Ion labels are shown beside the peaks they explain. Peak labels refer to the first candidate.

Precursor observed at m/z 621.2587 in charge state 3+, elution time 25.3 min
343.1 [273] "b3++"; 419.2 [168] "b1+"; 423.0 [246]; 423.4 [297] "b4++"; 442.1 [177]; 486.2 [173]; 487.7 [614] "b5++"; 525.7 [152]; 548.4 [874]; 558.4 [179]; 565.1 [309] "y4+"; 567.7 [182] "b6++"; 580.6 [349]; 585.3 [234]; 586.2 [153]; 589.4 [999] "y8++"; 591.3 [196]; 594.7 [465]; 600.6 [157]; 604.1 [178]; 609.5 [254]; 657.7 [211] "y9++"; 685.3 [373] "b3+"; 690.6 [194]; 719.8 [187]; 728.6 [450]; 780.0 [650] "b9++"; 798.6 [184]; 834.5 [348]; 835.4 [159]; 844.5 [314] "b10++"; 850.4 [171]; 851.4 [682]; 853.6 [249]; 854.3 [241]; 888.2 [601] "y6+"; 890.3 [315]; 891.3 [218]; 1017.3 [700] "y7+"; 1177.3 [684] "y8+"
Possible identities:
1) [TMTpro]-NEHC[Carbamidomethyl]EC[Carbamidomethyl]YTC[Carbamidomethyl]ER | 99%
Modified residues: a TMTpro tag on the N-terminus, carbamidomethylation on C4, carbamidomethylation on C6 and carbamidomethylation on C9 | Calculated mass: 1860.7514 Da | Bonds covered: 9 of 10 | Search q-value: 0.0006 | From protein: Histone-lysine N-methyltransferase KMT5C (Kmt5c, Q6Q783) | Position in protein: 226-236 | Measured neutral mass: 1860.754 Da | Order taken from the database: T8-C9

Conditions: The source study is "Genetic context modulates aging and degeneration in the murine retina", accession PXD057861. Taxonomy: Mus musculus. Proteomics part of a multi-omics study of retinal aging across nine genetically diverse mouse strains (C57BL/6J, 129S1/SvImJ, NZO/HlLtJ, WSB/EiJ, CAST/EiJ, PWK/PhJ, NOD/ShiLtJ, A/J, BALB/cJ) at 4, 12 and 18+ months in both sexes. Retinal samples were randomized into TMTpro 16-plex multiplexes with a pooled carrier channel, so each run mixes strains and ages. Sample details: material: retina; mixed conditions: nine mouse strains at 4, 12 and 18 months, both sexes, plus pooled carrier channel. Digest: trypsin. Fragmentation was carried out by CID, with Orbitrap Eclipse as the instrument. Fragment masses are of low resolution, good to about 0.5 m/z.